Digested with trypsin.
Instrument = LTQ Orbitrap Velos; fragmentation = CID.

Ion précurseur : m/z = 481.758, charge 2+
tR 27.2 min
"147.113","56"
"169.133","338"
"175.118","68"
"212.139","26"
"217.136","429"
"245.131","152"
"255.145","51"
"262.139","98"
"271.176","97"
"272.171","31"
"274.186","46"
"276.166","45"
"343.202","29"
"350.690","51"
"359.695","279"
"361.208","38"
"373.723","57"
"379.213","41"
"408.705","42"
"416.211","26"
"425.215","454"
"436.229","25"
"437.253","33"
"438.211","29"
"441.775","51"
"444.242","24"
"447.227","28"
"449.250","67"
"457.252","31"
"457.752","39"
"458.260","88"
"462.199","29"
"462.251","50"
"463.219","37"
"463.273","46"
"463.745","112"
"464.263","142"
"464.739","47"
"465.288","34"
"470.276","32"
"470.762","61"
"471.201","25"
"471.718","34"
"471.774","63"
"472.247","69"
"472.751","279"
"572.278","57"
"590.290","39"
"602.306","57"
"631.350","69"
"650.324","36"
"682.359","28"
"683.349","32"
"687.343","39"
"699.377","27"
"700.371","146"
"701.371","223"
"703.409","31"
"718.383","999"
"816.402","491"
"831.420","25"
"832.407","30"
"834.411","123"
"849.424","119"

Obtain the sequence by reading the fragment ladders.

The precursor has m/z 481.758 and charge 2+, which gives a neutral mass of 961.501 Da.

y series | from C-terminus | start H2O + H+ (19.018):
y1 147.113: +128.095 = K
y2 262.139: +115.026 = D
y3 361.208: +99.069 = V
y5 631.350: +270.142 = maybe N + R; order not shown
y6 718.383: +87.033 = S
y7 849.424: +131.041 = M
From the end of the y ladder to the whole peptide (MH+): 113.08 = L/I

b ladder, read from the N-terminal end, beginning with a proton (1.007):
b2 245.131: +244.124 = maybe F + P, or L/I + M; order not shown
b? 602.306: +357.175 = a gap of unknown composition
b? 701.371: +99.065 = V
b? 816.402: +115.031 = D
From the end of the b ladder to the whole peptide (MH+, less water): 128.10 = K

Sequence with mass gaps: LMS[270.142 Da]VDK. L stands for leucine or isoleucine, which have the same mass.

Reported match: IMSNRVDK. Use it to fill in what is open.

Gap 270.142 -> NR (270.144)
Whole peptide: calculated 961.502 Da, measured 961.501.

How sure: confident, 99%
Fragment matches:
147.113 → y1
262.139 → y2
361.208 → y3
631.350 → y5
718.383 → y6
359.695 → y6 2+
849.424 → y7
425.215 → y7 2+
245.131 → b2
602.306 → b5
701.371 → b6
816.402 → b7
408.705 → b7 2+
700.371 → y6-H2O
350.690 → y6-H2O 2+
831.420 → y7-H2O
416.211 → y7-H2O 2+
217.136 → a2
472.751 → precursor-H2O 2+
457.252 → int. SNRV